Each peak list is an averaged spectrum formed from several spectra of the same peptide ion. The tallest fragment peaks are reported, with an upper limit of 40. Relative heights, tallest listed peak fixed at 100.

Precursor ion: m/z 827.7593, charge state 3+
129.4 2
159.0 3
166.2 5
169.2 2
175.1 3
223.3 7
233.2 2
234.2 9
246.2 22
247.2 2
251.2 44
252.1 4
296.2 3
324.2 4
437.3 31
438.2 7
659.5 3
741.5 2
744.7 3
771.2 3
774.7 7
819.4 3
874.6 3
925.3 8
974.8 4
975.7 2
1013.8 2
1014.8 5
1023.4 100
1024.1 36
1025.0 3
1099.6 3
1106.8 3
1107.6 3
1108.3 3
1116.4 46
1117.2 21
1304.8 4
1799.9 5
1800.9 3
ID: LHWPVTAESRPTSFNVVAAGDAR
ID confidence: very high
Also possible: nothing close
Molecular formula: C110H169N33O33
Matched intensity: 73%
Cleavages seen: 11 of 22
What each peak is: 159.0 immonium W | 175.1 y_1 | 223.3 a_2 | 233.2 b_2-H2O | 234.2 b_2-NH3 | 246.2 y_2 | 251.2 b_2 | 437.3 b_3 | 438.2 b_3 iso1 | 659.5 y_7 | 741.5 y_8-NH3 | 744.7 y_21+++ | 774.7 y_15++ | 874.6 y_17++ | 925.3 y_18++ | 974.8 y_19++ | 1023.4 y_20++ | 1106.8 y_11 | 1116.4 y_21++ | 1304.8 y_13

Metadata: The origin of the sample is Zea mays. Tandem mass spectra were obtained by HCD. MS2 resolution: low (0.5 m/z tolerance).